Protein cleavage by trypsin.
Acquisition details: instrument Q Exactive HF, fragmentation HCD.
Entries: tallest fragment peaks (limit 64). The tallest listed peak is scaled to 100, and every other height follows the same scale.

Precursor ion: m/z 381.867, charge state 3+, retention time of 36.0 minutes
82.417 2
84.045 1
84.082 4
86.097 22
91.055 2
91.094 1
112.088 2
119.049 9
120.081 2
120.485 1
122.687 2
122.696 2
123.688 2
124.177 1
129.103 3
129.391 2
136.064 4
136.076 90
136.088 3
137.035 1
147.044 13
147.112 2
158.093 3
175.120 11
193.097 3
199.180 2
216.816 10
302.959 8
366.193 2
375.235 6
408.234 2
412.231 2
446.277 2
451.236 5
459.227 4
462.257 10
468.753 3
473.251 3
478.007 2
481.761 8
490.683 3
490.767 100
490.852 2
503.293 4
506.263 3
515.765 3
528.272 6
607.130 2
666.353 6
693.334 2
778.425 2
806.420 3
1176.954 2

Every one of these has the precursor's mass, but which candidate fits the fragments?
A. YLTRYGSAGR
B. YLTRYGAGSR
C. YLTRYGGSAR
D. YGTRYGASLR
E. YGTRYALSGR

D, namely YGTRYGASLR. b and y ions matched to peaks: 2 for A, 2 for B, 2 for C, 7 for D and 5 for E.

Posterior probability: 0.99
Fragment matches: imm(L/I) (86.097) | imm(R-NH3) (112.088) | imm(Y) (136.076) | y(1)-NH3 (158.093) | y(1) (175.120) | a(2) (193.097) | y(3) (375.235) | y(4) (446.277) | y(8) 2+ (462.257) | y(9)-H2O 2+ (481.761) | y(9) 2+ (490.767) | y(5) (503.293) | y(6) (666.353)